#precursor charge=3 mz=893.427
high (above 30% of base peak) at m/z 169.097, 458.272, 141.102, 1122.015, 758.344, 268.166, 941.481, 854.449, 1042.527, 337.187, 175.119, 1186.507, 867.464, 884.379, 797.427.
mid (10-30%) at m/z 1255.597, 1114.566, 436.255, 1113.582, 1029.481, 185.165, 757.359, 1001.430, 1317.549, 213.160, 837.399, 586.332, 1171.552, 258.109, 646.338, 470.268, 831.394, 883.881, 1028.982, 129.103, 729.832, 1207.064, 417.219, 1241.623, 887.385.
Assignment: PAPAVGEAEDKEN(deam)QQATSGPNQPSVR (55%); alternatively PAPAVGEAEDKENQ(deam)QATSGPNQPSVR (40%)
The fragments leave the site open.
Precursor neutral mass: 2677.259 Da
Fragment annotation, assuming the first: 141.102 [a(2)] | 169.097 [b(2)] | 175.119 [y(1)] | 258.109 [internal-GEA] | 268.166 [internal-PAV] | 337.187 [b(4)] | 436.255 [b(5)] | 458.272 [y(4)] | 586.332 [y(5)] | 797.427 [y(7)] | 837.399 [y(24)^3] | 854.449 [y(8)] | 941.481 [y(9)] | 1028.982 [y(19)^2] | 1029.481 [y(19)^2 iso1] | 1042.527 [y(10)] | 1122.015 [y(21)^2] | 1171.552 [y(22)^2] | 1207.064 [y(23)^2] | 1241.623 [y(12)] | 1255.597 [y(24)^2]

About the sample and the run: Taxon: Homo sapiens. The sample: material: kidney tissue; method: LC-MS/MS, Q Exactive HF. Proteins were digested with trypsin. Fragmentation | HCD.